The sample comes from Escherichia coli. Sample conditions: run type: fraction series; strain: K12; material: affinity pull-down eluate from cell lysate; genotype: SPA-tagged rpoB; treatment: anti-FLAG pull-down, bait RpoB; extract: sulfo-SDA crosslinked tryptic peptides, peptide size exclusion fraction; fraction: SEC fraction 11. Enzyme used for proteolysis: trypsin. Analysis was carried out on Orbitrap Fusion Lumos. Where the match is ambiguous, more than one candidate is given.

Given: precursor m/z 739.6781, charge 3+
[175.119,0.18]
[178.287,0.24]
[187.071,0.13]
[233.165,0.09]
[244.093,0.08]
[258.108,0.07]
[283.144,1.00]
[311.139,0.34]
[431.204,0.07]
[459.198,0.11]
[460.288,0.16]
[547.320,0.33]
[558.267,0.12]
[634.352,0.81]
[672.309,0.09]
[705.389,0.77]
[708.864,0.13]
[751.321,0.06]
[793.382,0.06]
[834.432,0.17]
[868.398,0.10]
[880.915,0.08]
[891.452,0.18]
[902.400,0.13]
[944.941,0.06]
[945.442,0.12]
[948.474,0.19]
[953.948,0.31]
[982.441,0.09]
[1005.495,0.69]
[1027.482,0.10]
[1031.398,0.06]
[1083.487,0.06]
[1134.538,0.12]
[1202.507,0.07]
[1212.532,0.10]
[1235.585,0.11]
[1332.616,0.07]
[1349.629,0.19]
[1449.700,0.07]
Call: YFFSSHVNTEGGGEASSTAIR - almost certain, 99%
PTMs: none; Formula: C96H141N27O34; Monoisotopic mass: 2216.0134 Da; Precursor mass error: -0.4 ppm; Explained intensity: 85%; Bonds covered: 15 of 20; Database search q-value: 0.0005; Protein: RNA polymerase sigma-54 factor (rpoN, P24255); Residues: 401-421; Measured neutral mass: 2216.012 Da; Order not fixed by the main ion series: F3-S5, H6-V7, T18-I20
Marked peaks: 175.119 -> y1; 187.071 -> int. EG; 244.093 -> int. EGG; 258.108 -> int. GEA; 283.144 -> a2; 311.139 -> b2; 459.198 -> int. FSSH; 460.288 -> y4; 547.320 -> y5; 634.352 -> y6; 705.389 -> y7; 751.321 -> b6-18; 793.382 -> y16(2+); 834.432 -> y8; 868.398 -> b7; 891.452 -> y9; 944.941 -> y19-18(2+); 945.442 -> y19-17(2+); 948.474 -> y10; 953.948 -> y19(2+); 982.441 -> b8; 1005.495 -> y11; 1027.482 -> y20(2+); 1083.487 -> b9; 1134.538 -> y12; 1212.532 -> b10; 1235.585 -> y13; 1349.629 -> y14